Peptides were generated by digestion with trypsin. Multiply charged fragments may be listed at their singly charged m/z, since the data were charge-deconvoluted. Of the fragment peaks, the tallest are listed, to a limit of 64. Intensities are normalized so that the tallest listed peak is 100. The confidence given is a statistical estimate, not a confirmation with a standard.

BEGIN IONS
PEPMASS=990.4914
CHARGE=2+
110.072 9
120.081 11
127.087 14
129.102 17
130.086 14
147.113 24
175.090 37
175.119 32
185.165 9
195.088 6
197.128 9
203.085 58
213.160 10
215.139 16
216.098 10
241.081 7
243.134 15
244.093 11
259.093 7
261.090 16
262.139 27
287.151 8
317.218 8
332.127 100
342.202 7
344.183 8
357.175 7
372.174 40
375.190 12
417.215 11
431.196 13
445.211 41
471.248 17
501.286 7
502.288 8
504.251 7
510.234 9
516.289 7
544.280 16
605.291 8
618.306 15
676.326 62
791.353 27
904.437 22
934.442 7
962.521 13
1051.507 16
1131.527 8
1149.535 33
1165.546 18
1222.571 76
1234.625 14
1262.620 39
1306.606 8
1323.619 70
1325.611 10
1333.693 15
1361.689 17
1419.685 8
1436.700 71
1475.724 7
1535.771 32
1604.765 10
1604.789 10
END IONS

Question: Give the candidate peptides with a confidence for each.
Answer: AMEIVLTGNFIDATEAER
Confidence in the match: firm, 99%

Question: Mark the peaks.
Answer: 175.119 [y_1] | 605.291 [y_5] | 676.326 [y_6] | 791.353 [y_7] | 904.437 [y_8] | 1051.507 [y_9] | 1165.546 [y_10] | 1222.571 [y_11] | 1323.619 [y_12] | 1436.700 [y_13] | 1535.771 [y_14] | 203.085 [b_2] | 332.127 [b_3] | 445.211 [b_4] | 544.280 [b_5] | 1419.685 [y_13-NH3] | 175.090 [a_2] | 417.215 [a_4] | 516.289 [a_5] | 185.165 [int IV-CO] | 197.128 [int LT-H2O] | 213.160 [int IV] | 215.139 [int LT] | 243.134 [int EI] | 261.090 [int ME] | 342.202 [int EIV] | 120.081 [Imm-F]